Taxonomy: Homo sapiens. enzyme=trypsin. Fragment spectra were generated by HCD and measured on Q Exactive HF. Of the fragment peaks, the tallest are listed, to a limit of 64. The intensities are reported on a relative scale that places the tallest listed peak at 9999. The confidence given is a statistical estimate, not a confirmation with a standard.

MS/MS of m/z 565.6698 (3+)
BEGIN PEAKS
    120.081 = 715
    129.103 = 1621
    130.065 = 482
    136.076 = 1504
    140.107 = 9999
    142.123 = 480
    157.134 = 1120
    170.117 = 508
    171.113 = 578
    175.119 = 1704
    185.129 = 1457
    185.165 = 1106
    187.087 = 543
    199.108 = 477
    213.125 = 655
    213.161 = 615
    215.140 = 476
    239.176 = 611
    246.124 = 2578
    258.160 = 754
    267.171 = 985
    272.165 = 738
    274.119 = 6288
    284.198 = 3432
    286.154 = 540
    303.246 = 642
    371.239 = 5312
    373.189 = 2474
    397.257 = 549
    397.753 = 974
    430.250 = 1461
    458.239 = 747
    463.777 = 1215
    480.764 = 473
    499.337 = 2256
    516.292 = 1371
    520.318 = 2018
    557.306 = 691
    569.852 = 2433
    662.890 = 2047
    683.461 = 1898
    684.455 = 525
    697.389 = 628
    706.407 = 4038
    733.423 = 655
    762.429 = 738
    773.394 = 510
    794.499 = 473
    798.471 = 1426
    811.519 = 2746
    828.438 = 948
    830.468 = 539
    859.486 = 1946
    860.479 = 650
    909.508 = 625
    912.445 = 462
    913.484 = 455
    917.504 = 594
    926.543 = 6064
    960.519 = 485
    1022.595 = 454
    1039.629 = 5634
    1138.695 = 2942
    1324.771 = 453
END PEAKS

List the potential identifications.
1) VK[+56.0262]SWVIDQK[+56.0262]KPVR, 90%

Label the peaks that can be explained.
274.119 = int. SW; 926.543 = y(7); 1039.629 = y(8); 371.239 = y(3); 706.407 = y(11)(2+); 284.198 = b(2); 1138.695 = y(9); 811.519 = y(6); 246.124 = int. SW-CO; 373.189 = int. SWV; 569.852 = y(9)(2+); 499.337 = y(4); 662.890 = b(10)(2+); 520.318 = y(8)(2+); 683.461 = y(5); 175.119 = y(1); 798.471 = y(12)(2+); 463.777 = y(7)(2+); 185.165 = int. VI-CO; 267.171 = b(2)-NH3; 397.753 = y(6)-NH3(2+); 258.160 = int. WV-CO; 458.239 = int. K[+56.0262]SW; 557.306 = b(4); 909.508 = y(7)-NH3; 213.161 = int. VI; 286.154 = int. WV; 794.499 = y(6)-NH3; 1022.595 = y(8)-NH3; 1324.771 = b(10)

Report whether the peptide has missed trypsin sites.
No, none.

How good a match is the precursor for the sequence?
The calculated m/z equals 565.6699; accordingly, the error equals -0.2 ppm.